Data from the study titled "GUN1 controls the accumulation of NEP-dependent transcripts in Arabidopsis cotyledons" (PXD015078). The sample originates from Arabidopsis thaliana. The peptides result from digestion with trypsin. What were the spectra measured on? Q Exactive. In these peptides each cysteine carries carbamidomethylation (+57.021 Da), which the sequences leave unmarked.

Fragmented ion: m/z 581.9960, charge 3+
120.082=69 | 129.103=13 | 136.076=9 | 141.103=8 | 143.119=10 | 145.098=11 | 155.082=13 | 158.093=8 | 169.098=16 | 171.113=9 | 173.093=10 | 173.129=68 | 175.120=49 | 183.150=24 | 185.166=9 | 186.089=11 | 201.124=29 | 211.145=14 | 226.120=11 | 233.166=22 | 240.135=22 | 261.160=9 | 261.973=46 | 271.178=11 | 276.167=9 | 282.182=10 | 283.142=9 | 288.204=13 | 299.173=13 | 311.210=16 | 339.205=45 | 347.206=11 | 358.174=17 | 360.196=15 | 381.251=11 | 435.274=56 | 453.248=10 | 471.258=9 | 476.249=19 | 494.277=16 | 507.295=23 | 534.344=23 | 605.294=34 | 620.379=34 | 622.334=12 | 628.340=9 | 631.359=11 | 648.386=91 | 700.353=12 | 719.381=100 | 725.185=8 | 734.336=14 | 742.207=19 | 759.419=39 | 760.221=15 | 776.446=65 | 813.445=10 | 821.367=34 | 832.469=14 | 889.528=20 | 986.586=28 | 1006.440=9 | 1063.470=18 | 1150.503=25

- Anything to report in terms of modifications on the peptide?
  No, nothing to report.

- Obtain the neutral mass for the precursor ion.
  1742.966 Da, calculated as (m/z − 1.00728) × 3.

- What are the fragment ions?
  719.381 y6; 120.082 immonium F; 173.129 a2; 175.120 y1; 339.205 IPQ internal; 201.124 b2; 494.277 y4; 360.196 y6++; 832.469 y7; 700.353 b7; 622.334 y5; 813.445 b8; 158.093 y1-NH3

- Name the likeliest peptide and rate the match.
  - SLEDVGVLVIPQATFR: 99%

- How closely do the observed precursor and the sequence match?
  Calculated m/z: 581.9928; error: +5.4 ppm.